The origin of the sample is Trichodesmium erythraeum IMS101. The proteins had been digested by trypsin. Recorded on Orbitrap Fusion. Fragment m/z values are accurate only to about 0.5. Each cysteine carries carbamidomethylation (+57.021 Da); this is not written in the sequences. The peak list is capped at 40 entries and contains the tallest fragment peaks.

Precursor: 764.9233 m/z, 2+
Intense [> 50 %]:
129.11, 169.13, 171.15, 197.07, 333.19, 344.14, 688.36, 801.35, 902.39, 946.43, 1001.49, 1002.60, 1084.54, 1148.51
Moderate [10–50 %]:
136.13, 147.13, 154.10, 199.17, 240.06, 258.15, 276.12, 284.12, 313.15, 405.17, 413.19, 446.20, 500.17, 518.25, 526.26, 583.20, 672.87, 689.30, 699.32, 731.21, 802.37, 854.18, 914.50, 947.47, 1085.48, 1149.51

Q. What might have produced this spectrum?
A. IAPVM(ox)SLLNQIGEK - 99%

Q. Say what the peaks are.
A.
147.13	y1
276.12	y2
333.19	y3
446.20	y4
688.36	y6
801.35	y7
914.50	y8
1001.49	y9
1148.51	y10
672.87	y12²⁺
129.11	y1-H2O
500.17	a5
689.30	y6+i
802.37	y7+i
1002.60	y9+i
1149.51	y10+i

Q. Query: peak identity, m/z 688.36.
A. For m/z 688.36, the assignment is y6: the last 6 residues (NQIGEK), charge 1+.

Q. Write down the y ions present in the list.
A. y1, y2, y3, y4, y6, y7, y8, y9, y10 and y12.

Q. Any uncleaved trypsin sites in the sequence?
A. None present.